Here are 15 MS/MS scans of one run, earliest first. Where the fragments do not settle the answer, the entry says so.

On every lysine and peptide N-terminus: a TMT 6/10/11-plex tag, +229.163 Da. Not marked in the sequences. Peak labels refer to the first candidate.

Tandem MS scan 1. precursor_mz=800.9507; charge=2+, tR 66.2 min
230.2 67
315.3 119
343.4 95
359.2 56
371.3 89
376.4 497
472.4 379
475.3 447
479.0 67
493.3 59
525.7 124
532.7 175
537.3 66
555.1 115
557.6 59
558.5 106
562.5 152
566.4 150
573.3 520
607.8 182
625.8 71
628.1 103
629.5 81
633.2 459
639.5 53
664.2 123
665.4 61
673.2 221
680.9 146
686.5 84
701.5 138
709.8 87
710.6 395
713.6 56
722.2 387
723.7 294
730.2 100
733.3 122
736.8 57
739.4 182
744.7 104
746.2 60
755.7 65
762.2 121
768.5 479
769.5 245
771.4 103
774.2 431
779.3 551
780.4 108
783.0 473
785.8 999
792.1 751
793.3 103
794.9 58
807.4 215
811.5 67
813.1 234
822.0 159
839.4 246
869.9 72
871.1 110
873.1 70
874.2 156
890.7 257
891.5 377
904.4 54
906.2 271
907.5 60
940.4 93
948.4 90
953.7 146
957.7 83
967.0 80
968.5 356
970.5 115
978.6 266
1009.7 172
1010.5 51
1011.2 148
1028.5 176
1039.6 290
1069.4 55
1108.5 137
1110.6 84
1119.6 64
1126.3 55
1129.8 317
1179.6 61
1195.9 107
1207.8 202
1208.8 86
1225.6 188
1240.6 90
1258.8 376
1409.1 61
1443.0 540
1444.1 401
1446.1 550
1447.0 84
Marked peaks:
ion	m/z
a1	315.3
b1	343.4
y1-NH3	359.2
y1	376.4
b2	472.4
y2	475.3
y3	562.5
b3	573.3
y4	633.2
b4	710.6
p-H2O²⁺	792.1
a5	811.5
b5	839.4
y6	891.5
b6	968.5
y7	1028.5
b7	1039.6
b8-H2O	1108.5
y8	1129.8
b9-H2O	1207.8
b9-H2O iso1	1208.8
b9	1225.6
y9	1258.8
Possible identities: {"LETHQ[+0.9840]EASVK": "99%"}
Mass error: -0.3 ppm
Precursor neutral mass: 1599.887 Da

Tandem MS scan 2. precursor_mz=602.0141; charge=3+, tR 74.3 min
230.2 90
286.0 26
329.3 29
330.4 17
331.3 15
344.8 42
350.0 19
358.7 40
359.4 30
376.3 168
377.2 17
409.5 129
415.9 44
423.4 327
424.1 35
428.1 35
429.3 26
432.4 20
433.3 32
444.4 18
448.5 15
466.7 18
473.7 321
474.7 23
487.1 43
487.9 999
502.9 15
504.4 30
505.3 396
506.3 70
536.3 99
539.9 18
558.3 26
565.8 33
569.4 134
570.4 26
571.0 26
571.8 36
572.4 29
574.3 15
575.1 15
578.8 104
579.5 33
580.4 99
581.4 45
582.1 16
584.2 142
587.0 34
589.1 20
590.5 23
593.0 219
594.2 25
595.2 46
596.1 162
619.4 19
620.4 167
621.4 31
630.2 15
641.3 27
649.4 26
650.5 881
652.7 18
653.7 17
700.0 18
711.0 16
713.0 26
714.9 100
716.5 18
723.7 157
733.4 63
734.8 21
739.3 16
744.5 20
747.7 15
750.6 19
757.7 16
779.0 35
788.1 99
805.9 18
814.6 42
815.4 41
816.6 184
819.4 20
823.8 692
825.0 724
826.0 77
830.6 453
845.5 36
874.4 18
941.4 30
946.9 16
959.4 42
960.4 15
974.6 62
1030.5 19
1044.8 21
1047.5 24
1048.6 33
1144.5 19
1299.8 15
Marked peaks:
ion	m/z
y1	376.3
y1 iso1	377.2
y5²⁺	415.9
b3²⁺	423.4
b4²⁺	487.9
y2	505.3
y2 iso1	506.3
b6²⁺	593.0
p-H2O³⁺	596.1
y3	620.4
y3 iso1	621.4
b7²⁺	650.5
y8²⁺	723.7
y4	733.4
y5	830.6
b3	845.5
b4	974.6
Possible identities: {"EKEEPLN[+0.9840]EK": "99%"}
Mass error: -1.6 ppm
Precursor neutral mass: 1803.020 Da

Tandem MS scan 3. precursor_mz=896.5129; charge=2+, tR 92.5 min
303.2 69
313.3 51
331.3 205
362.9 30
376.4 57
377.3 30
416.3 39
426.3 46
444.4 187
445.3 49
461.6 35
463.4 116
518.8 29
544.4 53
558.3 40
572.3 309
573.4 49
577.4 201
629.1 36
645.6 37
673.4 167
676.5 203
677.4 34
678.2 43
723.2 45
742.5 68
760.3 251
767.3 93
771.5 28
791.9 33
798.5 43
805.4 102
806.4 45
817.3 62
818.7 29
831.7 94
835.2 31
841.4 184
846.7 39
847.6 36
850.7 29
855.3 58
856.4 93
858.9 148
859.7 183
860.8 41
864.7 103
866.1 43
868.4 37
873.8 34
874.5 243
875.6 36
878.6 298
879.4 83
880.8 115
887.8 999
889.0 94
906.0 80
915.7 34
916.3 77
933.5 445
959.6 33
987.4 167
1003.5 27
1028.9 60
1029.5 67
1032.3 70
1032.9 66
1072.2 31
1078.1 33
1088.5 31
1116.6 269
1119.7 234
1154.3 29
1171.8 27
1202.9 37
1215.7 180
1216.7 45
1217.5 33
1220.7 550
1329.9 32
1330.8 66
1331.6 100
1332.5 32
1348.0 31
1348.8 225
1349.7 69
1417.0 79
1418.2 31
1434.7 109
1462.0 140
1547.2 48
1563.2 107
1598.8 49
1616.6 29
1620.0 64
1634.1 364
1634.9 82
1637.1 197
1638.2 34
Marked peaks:
ion	m/z
a1	303.2
b1	331.3
y1	376.4
a2	416.3
b2-H2O	426.3
b2	444.4
y2	463.4
a3	544.4
b3	572.3
b3 iso1	573.4
y3	577.4
a4	645.6
b4	673.4
y4	676.5
y4 iso1	677.4
b5-H2O	742.5
b5	760.3
y5	805.4
y5 iso1	806.4
a6	831.7
b6-H2O	841.4
b6	859.7
b6 iso1	860.8
p-H2O²⁺	887.8
y6	933.5
a7	959.6
b7	987.4
b8	1116.6
y8	1119.7
b9	1215.7
b9 iso1	1216.7
y9	1220.7
b10	1329.9
y10-H2O	1330.8
y10	1348.8
y10 iso1	1349.7
y11	1462.0
Possible identities: {"TIQTSVQEVNSK": "99%"}
Mass error: -1.7 ppm
Precursor neutral mass: 1791.011 Da
Specificity: one end was not made by the enzyme

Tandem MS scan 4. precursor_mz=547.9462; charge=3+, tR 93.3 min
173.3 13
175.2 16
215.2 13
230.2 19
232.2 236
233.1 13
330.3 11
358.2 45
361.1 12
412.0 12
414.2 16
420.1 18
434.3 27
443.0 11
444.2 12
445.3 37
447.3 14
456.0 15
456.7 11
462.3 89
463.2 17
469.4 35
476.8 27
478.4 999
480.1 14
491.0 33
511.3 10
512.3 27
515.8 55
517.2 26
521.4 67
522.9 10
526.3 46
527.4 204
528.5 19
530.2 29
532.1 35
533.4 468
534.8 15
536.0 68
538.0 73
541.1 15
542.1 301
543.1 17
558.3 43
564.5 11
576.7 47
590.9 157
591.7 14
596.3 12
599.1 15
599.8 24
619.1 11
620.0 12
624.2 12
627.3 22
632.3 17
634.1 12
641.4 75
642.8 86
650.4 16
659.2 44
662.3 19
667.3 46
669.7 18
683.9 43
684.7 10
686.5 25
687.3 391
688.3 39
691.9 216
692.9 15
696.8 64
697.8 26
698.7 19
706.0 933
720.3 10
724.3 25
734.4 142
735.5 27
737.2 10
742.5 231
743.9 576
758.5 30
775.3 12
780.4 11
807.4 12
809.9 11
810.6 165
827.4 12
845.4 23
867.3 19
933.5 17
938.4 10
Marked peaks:
ion	m/z
y2	232.2
b1	358.2
b6²⁺	434.3
b2	445.3
y4	462.3
y4 iso1	463.2
b7²⁺	491.0
b8²⁺	526.3
p-H2O³⁺	542.1
b3	558.3
b10²⁺	641.4
y12²⁺	642.8
b11²⁺	706.0
b12²⁺	734.4
Possible identities: {"QSLEASLAETEGR plus a sodium ion in place of a proton (+21.982 Da), site not determined": "90%"}
Precursor neutral mass: 1640.817 Da

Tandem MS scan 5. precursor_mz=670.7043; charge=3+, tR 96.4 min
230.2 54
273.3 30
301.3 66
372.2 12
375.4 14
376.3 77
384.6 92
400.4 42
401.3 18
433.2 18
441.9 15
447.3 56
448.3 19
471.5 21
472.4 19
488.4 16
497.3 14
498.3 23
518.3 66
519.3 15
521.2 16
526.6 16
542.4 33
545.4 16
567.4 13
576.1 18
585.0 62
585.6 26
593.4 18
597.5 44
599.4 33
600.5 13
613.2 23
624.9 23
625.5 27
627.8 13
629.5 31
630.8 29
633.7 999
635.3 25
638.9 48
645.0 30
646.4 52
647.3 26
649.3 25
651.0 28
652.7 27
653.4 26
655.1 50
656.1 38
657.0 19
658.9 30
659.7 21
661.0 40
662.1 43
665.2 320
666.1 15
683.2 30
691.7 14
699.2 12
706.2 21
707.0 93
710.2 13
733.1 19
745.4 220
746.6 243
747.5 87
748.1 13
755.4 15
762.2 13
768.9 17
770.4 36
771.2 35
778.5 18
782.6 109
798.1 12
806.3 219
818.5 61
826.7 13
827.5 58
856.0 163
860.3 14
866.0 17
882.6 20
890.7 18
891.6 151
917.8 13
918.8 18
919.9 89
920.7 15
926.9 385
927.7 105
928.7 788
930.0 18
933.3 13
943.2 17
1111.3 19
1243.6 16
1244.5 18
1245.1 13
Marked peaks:
ion	m/z
b1	301.3
y1	376.3
b2	400.4
y2	447.3
y2 iso1	448.3
b3	471.5
y3	518.3
y3 iso1	519.3
b4	599.4
b4 iso1	600.5
y4-NH3	629.5
b11²⁺	633.7
y4	646.4
y4 iso1	647.3
p-H2O³⁺	665.2
y5	745.4
b13²⁺	746.6
b14²⁺	782.6
y14²⁺	806.3
Possible identities: {"AVAQGNLSSADVQAAK and a sodium ion in place of a proton (+21.982 Da), position not fixed by the fragments": "90%"}
Precursor neutral mass: 2009.091 Da

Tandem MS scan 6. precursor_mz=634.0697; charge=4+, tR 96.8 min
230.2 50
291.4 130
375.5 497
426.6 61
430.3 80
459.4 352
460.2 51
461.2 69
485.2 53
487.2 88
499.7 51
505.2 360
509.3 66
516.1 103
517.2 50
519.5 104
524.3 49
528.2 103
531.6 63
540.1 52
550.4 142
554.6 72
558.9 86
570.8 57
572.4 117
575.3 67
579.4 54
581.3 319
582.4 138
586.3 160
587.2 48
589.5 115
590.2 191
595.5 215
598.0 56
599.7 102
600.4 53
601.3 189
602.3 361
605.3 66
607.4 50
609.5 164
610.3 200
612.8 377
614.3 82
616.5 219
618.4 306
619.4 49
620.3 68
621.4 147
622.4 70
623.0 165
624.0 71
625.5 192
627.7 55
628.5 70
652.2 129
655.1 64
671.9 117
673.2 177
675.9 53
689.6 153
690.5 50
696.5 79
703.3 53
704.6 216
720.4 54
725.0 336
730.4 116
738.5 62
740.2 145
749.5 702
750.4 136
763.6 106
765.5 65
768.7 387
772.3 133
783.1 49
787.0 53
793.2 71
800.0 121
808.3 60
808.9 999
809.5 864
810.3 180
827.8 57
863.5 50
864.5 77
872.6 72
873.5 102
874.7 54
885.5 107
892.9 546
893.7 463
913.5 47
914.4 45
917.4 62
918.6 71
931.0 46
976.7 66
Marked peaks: -
Possible identities: unassigned
Precursor neutral mass: 2532.250 Da

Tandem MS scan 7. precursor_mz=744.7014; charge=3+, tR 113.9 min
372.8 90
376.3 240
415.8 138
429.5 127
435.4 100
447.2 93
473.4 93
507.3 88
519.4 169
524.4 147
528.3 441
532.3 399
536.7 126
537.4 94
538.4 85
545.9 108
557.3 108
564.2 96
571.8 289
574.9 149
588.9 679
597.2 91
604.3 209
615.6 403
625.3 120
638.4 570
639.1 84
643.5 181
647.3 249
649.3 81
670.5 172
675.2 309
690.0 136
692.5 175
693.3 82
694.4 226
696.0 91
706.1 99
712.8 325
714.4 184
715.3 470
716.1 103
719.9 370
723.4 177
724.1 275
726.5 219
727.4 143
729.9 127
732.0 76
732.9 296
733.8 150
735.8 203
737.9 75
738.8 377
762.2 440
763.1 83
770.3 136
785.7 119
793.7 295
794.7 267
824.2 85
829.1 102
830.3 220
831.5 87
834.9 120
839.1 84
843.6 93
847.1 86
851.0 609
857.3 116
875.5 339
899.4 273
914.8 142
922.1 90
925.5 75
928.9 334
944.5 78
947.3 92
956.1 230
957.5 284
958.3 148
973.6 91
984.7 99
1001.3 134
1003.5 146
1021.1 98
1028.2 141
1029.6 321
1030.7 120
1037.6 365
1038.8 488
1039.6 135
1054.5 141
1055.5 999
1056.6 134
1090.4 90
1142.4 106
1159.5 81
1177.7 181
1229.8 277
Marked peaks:
ion	m/z
y3	435.4
y8²⁺	528.3
b8²⁺	545.9
y4	564.2
y9²⁺	571.8
b3	604.3
y10²⁺	615.6
b4	675.2
y12²⁺	735.8
p-H2O³⁺	738.8
b5	762.2
b5 iso1	763.1
y6	830.3
b13²⁺	834.9
b6	875.5
b14²⁺	899.4
b15²⁺	956.1
b7	1003.5
b16²⁺	1029.6
y8	1055.5
y8 iso1	1056.6
b8	1090.4
y9	1142.4
b9	1177.7
Possible identities: {"ENMASLQSSPQHQ[+0.9840]ELFR": "98%"}
Mass error: -0.9 ppm
Precursor neutral mass: 2231.082 Da

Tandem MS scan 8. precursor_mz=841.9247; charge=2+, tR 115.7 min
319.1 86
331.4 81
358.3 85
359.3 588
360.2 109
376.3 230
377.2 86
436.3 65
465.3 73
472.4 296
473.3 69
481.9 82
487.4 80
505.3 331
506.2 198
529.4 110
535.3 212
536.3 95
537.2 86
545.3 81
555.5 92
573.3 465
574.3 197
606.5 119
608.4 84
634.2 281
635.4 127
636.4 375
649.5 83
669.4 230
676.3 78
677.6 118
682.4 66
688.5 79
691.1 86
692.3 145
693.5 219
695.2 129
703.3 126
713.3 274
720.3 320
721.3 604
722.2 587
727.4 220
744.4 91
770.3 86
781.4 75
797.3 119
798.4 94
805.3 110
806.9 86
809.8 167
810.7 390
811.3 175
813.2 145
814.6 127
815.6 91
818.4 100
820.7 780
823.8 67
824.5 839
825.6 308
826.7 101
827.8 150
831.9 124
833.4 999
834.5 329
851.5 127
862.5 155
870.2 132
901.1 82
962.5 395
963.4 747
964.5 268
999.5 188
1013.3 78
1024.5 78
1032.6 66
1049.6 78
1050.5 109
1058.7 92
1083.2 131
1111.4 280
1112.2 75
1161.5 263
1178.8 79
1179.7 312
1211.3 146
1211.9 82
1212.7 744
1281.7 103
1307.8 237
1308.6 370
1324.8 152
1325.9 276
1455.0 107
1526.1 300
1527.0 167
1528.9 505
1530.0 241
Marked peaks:
ion	m/z
y3	319.1
b1	359.3
b1 iso1	360.2
y4	376.3
b2	472.4
b2 iso1	473.3
y5	505.3
a3	545.3
b3	573.3
b3 iso1	574.3
y11²⁺	606.5
y6	634.2
y6 iso1	635.4
a4	692.3
y7-H2O or b4-NH3	703.3
b4	720.3
y7	721.3
b6	962.5
y9	963.4
y9 iso1	964.5
b7-NH3	1032.6
b7	1049.6
b8	1178.8
Possible identities: {"EITFIESEEGSGR": "99%"}
Mass error: -0.8 ppm
Precursor neutral mass: 1681.835 Da
Specificity: one end was not made by the enzyme

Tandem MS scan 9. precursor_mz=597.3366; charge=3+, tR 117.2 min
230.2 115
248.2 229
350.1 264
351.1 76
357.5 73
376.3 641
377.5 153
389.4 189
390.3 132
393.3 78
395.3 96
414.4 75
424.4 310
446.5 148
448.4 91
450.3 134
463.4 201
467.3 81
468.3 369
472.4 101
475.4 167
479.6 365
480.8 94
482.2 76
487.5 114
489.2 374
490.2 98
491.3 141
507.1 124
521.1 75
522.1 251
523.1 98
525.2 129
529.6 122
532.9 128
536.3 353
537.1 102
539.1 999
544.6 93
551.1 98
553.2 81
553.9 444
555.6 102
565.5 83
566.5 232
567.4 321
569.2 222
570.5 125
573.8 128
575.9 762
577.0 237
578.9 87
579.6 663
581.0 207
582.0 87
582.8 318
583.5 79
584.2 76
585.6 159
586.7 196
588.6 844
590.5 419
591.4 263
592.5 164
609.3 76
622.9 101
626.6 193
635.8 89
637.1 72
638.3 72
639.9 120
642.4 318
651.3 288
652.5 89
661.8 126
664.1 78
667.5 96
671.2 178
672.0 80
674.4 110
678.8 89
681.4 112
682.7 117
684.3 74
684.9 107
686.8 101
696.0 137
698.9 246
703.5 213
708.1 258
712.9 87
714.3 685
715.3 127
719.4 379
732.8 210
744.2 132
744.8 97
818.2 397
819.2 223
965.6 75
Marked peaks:
ion	m/z
y1	376.3
y1 iso1	377.5
b6²⁺	479.6
y2	489.2
b7²⁺	536.3
y7²⁺	539.1
b3	567.4
y3	590.5
b9²⁺	651.3
b10²⁺	708.1
b4	714.3
b4 iso1	715.3
y4	719.4
Possible identities: {"HSLM[+15.9949]PM[+15.9949]LETLK": "65%"}
Precursor neutral mass: 1788.988 Da

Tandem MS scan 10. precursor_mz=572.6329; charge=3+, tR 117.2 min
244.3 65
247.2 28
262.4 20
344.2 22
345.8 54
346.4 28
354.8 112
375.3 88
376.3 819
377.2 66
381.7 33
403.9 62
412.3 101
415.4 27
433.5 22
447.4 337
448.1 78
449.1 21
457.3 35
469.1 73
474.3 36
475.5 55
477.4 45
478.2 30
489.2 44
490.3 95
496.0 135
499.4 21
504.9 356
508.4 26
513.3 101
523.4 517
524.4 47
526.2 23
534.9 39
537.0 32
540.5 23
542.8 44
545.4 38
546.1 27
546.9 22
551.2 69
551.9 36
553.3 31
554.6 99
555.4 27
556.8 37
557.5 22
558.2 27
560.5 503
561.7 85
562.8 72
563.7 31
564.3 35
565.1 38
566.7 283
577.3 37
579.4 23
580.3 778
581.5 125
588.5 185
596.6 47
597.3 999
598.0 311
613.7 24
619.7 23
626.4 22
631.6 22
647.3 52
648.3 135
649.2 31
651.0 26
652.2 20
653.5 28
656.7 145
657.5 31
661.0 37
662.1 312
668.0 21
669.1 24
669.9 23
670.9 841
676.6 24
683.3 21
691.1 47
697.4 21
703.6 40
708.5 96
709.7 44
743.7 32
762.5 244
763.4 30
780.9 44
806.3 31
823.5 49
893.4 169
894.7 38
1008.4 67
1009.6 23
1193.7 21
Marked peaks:
ion	m/z
y4²⁺	354.8
y1	376.3
y5²⁺	412.3
b6²⁺	447.4
b2	490.3
b7-H2O²⁺	496.0
b7²⁺	504.9
y2	523.4
y2 iso1	524.4
y7²⁺	534.9
p-H2O³⁺	566.7
b3	577.3
y3	580.3
y3 iso1	581.5
b9-H2O²⁺	588.5
b9²⁺	597.3
b4	648.3
b4 iso1	649.2
y4	708.5
b5	762.5
b5 iso1	763.4
y5	823.5
b6	893.4
b7	1008.4
Possible identities: {"M[+15.9949]LSANMDQGFK": "99%"}
Mass error: -1.1 ppm
Precursor neutral mass: 1714.877 Da
Specificity: one end was not made by the enzyme

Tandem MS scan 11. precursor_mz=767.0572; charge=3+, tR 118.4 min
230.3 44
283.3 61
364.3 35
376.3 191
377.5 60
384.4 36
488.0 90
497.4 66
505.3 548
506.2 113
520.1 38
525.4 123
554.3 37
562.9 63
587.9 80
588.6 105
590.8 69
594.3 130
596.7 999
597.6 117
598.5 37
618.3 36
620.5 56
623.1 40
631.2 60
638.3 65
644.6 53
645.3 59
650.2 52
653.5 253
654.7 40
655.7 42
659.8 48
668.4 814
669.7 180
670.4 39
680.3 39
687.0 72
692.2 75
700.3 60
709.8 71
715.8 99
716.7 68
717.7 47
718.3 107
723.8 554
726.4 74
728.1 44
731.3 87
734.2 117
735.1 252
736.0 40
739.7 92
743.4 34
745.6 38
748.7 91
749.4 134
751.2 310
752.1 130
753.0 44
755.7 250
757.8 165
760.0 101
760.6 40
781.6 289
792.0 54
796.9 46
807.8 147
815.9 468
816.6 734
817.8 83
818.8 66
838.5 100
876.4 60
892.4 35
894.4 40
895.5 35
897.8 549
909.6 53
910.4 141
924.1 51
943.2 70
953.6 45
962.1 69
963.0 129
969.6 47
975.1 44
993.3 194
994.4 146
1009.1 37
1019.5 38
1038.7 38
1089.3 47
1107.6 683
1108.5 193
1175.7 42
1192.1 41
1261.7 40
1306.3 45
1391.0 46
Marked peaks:
ion	m/z
y1	376.3
y1 iso1	377.5
y2	505.3
y2 iso1	506.2
b8²⁺	554.3
y8-H2O²⁺	587.9
y8²⁺	596.7
y3	668.4
b12-H2O²⁺	751.2
b12²⁺	760.0
y4	781.6
b13²⁺	816.6
b6	894.4
b14²⁺	897.8
y5	910.4
y15²⁺	962.1
b7	993.3
b7 iso1	994.4
y6	1038.7
b8	1107.6
b8 iso1	1108.5
b10	1261.7
Possible identities: {"M[+15.9949]VDESSVNPGQQ[+0.9840]LYEK": "50%", "M[+15.9949]VDESSVNPGQ[+0.9840]QLYEK": "35%", "M[+15.9949]VDESSVNPGQQLYEK with an M+1 precursor": "15%"}
Precursor neutral mass: 2298.150 Da

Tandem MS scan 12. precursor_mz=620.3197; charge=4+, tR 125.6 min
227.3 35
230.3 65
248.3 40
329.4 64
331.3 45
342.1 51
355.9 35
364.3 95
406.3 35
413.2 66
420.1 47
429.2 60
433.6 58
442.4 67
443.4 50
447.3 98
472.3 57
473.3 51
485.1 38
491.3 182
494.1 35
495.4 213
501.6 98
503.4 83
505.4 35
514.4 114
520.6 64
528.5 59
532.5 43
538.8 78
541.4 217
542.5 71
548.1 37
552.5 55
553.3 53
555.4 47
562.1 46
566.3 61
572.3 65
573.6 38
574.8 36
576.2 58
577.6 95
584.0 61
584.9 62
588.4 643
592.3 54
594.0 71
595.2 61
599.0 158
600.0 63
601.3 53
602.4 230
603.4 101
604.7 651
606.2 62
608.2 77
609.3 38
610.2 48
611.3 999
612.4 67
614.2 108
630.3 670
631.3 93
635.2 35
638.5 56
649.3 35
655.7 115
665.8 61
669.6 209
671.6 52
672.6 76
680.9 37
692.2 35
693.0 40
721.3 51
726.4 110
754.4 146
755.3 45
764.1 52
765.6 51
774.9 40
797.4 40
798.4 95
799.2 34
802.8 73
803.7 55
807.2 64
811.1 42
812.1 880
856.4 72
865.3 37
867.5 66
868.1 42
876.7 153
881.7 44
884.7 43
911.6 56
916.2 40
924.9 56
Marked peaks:
ion	m/z
b1	331.3
b5²⁺	364.3
y14³⁺	503.4
a4	602.4
b4	630.3
b4 iso1	631.3
y18³⁺	655.7
y12²⁺	669.6
y13²⁺	726.4
y14²⁺	754.4
b13-H2O²⁺	798.4
y15²⁺	812.1
b6	856.4
y16²⁺	876.7
Possible identities: {"TPSDPEN[+0.9840]GLVHVHTGIQFGSR": "85%"}
Mass error: -0.2 ppm
Precursor neutral mass: 2477.250 Da

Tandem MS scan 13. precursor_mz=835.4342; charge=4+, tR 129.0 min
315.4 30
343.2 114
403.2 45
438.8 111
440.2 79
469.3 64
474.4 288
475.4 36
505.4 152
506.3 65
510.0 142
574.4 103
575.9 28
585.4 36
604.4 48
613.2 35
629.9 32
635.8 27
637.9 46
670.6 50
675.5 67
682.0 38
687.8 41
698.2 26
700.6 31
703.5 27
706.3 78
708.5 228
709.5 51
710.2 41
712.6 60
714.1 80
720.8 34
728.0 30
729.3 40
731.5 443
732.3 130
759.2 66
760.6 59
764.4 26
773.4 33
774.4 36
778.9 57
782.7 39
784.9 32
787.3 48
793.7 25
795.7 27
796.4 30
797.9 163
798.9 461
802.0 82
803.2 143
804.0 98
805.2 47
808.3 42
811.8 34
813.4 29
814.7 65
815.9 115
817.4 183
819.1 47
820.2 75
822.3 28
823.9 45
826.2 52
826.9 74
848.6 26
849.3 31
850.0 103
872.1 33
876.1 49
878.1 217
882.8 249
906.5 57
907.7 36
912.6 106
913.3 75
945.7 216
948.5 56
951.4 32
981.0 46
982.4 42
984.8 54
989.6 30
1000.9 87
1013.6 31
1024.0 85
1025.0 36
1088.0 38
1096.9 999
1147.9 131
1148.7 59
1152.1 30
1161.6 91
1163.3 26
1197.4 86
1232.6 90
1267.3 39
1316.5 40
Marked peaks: -
Possible identities: unidentified
Precursor neutral mass: 3337.708 Da

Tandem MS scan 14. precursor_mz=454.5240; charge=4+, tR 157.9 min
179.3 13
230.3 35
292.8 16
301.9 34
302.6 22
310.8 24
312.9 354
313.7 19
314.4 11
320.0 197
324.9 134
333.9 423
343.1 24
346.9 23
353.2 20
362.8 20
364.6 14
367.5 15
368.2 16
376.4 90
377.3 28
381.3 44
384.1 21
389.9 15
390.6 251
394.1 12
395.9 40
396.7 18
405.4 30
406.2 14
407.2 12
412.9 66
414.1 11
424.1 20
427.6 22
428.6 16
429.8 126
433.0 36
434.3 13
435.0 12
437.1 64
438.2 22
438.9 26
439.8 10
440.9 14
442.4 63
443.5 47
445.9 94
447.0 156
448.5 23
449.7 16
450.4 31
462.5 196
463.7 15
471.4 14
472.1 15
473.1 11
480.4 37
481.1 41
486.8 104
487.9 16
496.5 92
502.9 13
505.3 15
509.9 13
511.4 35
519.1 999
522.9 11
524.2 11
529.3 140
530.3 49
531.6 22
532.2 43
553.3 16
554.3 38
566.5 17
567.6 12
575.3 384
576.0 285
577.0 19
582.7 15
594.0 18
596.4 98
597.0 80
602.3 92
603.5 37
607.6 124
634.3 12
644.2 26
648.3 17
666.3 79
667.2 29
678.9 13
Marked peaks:
ion	m/z
b4²⁺	333.9
b1	343.1
y1	376.4
b5²⁺	390.6
y9³⁺	429.8
b2	442.4
b6²⁺	447.0
y6²⁺	462.5
b7²⁺	496.5
y7²⁺	519.1
b3	529.3
b3 iso1	530.3
y8²⁺	575.3
y3	602.3
y3 iso1	603.5
b9²⁺	607.6
b4	666.3
b4 iso1	667.2
Possible identities: {"IVSHLLVAEPEK with a sodium ion in place of a proton (+21.982 Da); the site is not settled": "90%"}
Precursor neutral mass: 1814.067 Da

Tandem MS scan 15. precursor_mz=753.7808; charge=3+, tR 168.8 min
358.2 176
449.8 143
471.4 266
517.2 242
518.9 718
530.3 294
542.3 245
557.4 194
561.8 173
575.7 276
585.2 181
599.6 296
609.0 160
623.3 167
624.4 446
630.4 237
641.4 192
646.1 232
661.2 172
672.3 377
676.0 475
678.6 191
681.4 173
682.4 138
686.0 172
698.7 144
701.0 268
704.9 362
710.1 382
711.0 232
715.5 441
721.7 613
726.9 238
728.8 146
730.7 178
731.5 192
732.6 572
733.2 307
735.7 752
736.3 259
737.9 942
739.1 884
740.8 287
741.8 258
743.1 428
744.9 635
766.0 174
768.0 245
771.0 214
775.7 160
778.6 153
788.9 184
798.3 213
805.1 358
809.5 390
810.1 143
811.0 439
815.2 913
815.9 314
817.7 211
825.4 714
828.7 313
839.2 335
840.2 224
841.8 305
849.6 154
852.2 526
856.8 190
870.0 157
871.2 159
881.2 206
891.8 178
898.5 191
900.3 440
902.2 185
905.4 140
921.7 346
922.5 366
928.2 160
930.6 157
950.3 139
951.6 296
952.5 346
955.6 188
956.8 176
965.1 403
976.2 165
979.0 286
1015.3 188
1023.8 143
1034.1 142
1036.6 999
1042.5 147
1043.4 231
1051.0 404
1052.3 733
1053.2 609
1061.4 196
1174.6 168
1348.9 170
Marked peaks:
ion	m/z
y9²⁺	449.8
b3	517.2
b7²⁺	599.6
y6-H2O	623.3
b4	630.4
y6	641.4
b11²⁺	809.5
y13²⁺	815.2
y9	898.5
y15²⁺	900.3
b14²⁺	922.5
y10	1061.4
y11	1174.6
Possible identities: {"TEGLPKLYSGLPAGIQR with an M+1 precursor": "99%"}
Precursor neutral mass: 2258.321 Da (M+1 peak)

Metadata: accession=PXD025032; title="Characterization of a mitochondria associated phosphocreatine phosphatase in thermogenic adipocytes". Source organism: Mus musculus. Enzyme: trypsin. Instrument: Orbitrap Fusion Lumos; fragmentation: CID. Low-resolution MS/MS; allow 0.5 m/z on fragment masses.